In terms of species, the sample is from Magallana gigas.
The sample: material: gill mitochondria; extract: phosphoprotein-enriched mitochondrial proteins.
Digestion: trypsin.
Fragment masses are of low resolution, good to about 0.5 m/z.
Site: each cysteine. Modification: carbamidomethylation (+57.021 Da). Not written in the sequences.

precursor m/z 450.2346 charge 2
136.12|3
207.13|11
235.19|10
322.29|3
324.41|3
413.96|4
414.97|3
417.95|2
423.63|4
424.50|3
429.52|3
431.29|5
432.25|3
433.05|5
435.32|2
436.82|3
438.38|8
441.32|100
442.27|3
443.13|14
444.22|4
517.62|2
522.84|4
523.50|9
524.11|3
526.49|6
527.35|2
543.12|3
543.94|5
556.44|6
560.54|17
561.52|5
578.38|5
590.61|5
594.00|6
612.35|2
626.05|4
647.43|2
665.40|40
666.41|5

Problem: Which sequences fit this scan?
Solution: AYSFGINK, 0.99

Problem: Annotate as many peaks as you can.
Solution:
136.12 Imm-Y
207.13 a(2)
235.19 b(2)
322.29 b(3)
431.29 y(4)
441.32 precursor-H2O++
578.38 y(5)
647.43 y(6)-H2O
665.40 y(6)
666.41 y(6) 13C

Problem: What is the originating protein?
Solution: Anoctamin (A0A8W8JE65), residues 253 to 260; the same sequence is also encoded elsewhere (other genes: 1).